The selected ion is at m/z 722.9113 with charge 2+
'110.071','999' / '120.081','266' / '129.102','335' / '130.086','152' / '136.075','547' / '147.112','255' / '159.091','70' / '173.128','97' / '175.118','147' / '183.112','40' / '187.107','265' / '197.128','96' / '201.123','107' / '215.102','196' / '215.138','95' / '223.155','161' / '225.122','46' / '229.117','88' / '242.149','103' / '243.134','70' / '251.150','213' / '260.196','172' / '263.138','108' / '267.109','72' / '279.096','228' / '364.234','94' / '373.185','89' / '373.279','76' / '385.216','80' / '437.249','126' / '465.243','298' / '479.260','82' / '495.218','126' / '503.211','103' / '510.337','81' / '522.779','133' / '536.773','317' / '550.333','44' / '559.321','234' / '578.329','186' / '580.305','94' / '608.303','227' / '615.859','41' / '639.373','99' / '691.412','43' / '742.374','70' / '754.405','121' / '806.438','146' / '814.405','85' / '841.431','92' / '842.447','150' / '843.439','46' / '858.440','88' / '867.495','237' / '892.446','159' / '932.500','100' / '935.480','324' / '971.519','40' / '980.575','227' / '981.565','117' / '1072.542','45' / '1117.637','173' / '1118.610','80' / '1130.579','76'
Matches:
1. DVLHLLDEHLLK 0.99
Molecular formula: C66H109N17O19
Theoretical neutral mass: 1443.8086 Da
Precursor mass error: -0.4 ppm
Backbone bonds with an ion: 10 of 11
Source protein: YWHAB_Q_Z (MEDL_691, A0A8S3PR18)
Position in protein: 103-114
Taxon: Mytilus edulis
Precursor neutral mass: 1443.808 Da
Peak annotations: immonium H 110.07 | y1-H2O 129.10 | y1-NH3 130.09 | y1 147.11 | a2 187.11 | internal-LD-CO 201.12 | b2 215.10 | internal-LH-CO 223.16 | internal-LD 229.12 | internal-LH 251.15 | y2 260.20 | internal-EH 267.11 | internal-LHL 364.23 | y3 373.28 | a4 437.25 | b4 465.24 | internal-HLLD 479.26 | internal-LDEH 495.22 | y4 510.34 | b9++ 536.77 | a5 550.33 | y9++ 559.32 | b5 578.33 | y10++ 615.86 | y5 639.37 | b6 691.41 | y6 754.41 | b7 806.44 | y7 867.50 | b8 935.48 | y8 980.58 | b9 1072.54 | y9 1117.64

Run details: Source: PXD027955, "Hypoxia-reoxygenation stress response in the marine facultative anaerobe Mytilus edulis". The sample originates from Mytilus edulis. Recorded for this sample: material: digestive gland mitochondria; extract: phosphoprotein enrichment; treatment: hypoxia-reoxygenation (10 min anoxia, 15 min reoxygenation). Digested with trypsin. Recorded on Q Exactive.